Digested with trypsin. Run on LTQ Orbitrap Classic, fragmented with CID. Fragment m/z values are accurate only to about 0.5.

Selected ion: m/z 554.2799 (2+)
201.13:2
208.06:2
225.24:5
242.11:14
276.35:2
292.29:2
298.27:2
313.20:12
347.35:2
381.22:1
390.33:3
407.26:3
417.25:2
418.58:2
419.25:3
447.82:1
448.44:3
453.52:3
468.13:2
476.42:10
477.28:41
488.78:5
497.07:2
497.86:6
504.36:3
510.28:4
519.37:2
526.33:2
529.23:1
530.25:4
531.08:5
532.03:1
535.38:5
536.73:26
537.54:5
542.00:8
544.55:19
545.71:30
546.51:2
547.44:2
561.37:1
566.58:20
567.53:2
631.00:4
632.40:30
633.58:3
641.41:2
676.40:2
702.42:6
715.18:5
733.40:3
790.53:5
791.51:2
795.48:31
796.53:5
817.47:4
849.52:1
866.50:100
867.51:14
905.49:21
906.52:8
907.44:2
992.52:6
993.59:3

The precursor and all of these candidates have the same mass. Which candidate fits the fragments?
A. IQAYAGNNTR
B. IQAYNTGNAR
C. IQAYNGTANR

A, that is, IQAYAGNNTR.

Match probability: 0.99
Assignments:
mz,ion
390.33,y3
504.36,y4
632.40,y6
795.48,y7
866.50,y8
497.86,y9++
242.11,b2
313.20,b3
476.42,b4
547.44,b5
225.24,b2-NH3
530.25,b5-NH3
519.37,a5
905.49,a9
545.71,precursor-H2O++
633.58,y6 iso1
796.53,y7 iso1
867.51,y8 iso1